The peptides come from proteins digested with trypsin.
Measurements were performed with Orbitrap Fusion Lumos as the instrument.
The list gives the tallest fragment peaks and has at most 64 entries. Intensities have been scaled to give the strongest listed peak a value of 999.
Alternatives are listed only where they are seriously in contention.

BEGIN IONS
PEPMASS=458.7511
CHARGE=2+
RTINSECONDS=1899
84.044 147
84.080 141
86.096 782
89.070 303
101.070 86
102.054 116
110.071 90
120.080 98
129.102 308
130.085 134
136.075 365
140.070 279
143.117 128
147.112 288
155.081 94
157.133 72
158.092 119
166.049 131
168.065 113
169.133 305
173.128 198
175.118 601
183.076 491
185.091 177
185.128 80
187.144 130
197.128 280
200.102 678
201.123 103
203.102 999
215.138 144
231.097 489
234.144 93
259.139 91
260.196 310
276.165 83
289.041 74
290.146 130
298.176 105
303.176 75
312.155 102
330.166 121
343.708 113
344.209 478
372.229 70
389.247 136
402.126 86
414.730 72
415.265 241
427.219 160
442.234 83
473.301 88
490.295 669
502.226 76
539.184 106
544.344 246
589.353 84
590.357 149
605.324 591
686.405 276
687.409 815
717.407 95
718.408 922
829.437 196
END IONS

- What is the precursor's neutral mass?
  M = (m/z − 1.00728) × 2 = 915.488 Da.

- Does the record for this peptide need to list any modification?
  No, none to report.

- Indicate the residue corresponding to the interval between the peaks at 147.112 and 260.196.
  For a gap of 113.084, the match is leucine or isoleucine (L/I), with residue mass 113.084.

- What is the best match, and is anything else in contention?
  TEPVTELK
Confidence in the match: firm, 99%

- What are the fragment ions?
  147.112 y1
260.196 y2
589.353 y5
686.405 y6
343.708 y6++
231.097 b2
427.219 b4
129.102 y1-H2O
130.085 y1-NH3
203.102 a2
298.176 PVT internal
312.155 VTE-H2O internal
330.166 VTE internal
84.044 imm E-H2O
84.080 imm K-NH3
86.096 imm L/I
102.054 imm E

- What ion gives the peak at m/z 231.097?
  The ion observed at m/z 231.097 is b2. It represents the first 2 residues (TE), charge 1+.